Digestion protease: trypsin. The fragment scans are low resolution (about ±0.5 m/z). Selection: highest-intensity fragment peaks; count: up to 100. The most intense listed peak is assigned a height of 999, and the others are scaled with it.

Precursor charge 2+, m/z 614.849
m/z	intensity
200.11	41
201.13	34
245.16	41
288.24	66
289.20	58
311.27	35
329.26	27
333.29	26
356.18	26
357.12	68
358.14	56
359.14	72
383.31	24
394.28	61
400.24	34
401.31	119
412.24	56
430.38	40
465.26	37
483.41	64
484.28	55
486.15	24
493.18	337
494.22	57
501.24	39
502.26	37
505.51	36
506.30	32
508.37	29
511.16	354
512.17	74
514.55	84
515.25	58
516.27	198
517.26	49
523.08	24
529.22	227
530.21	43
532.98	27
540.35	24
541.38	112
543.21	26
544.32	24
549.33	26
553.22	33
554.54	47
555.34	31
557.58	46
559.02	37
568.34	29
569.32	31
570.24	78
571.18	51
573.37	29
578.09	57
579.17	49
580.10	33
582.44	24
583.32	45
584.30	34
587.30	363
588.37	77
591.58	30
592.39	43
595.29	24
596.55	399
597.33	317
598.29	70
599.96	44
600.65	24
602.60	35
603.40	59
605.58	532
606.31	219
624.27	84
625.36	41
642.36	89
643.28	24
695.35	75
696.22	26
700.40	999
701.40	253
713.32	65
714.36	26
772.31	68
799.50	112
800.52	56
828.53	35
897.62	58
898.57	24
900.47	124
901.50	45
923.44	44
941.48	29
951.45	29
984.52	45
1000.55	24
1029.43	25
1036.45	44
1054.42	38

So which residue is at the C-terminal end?
Arginine, R.

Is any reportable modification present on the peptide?
None to report.

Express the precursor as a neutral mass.
M = (m/z − 1.00728) × 2 = 1227.683 Da.

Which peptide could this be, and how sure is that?
EAQTVLADLLR 99%

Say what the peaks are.
700.40 is y6, 605.58 is parent-H2O^2+, 587.30 is y5, 511.16 is b5-H2O, 701.40 is y6 isotope, 529.22 is b5, 516.27 is y4, 900.47 is y8, 401.31 is y3, 541.38 is y10-H2O^2+, 799.50 is y7, 642.36 is b6, 624.27 is b6-H2O, 588.37 is y5 isotope, 695.35 is b7-H2O, 288.24 is y2, 713.32 is b7, 800.52 is y7 isotope, 412.24 is b4-H2O, 517.26 is y4 isotope, 901.50 is y8 isotope, 923.44 is b9-H2O, 530.21 is b5 isotope, 569.32 is y5-H2O, 941.48 is b9, 714.36 is b7 isotope, 643.28 is b6 isotope